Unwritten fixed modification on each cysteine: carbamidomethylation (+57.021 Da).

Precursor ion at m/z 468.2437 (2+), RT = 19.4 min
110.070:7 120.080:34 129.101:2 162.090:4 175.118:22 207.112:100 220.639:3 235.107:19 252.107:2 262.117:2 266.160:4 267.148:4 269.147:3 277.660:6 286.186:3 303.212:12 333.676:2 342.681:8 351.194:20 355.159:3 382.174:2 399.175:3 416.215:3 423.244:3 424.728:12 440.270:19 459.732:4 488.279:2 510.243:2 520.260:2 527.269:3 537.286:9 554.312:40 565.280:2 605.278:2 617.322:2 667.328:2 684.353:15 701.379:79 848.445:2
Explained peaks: 110.07 is Imm-H, 120.08 is Imm-F, 175.12 is y1, 207.11 is a2, 235.11 is b2, 252.11 is internal NH, 262.12 is internal FN, 266.16 is internal HK, 269.15 is y4-NH3++, 277.66 is y4++, 286.19 is y2-NH3, 303.21 is y2, 342.68 is y5-NH3++, 351.19 is y5++, 382.17 is b3, 399.18 is internal FNH, 416.22 is y6-NH3++, 423.24 is y3-NH3, 424.73 is y6++, 440.27 is y3, 459.73 is parent-NH3++, 527.27 is internal FNHK, 537.29 is y4-NH3, 554.31 is y4, 684.35 is y5-NH3, 701.38 is y5, 848.45 is y6
Plausible peptides:
#1 SFFNHKR (99%)
Formula: C43H62N14O10; Monoisotopic mass: 934.4773 Da; Source protein: Glyoxylate/hydroxypyruvate reductase B (Fjoh_1909, A5FIN4); Residues: 119-125; Protein's organism: Flavobacterium johnsoniae; Residues the ladder does not order: none

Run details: The sample was sourced from Flavobacterium johnsoniae UW101. Sample conditions: strain: UW101; material: soluble fraction; extract: SDS-PAGE gel bands, trypsin digest. The enzyme used for digestion was trypsin. Instrument of acquisition: Orbitrap Fusion Lumos.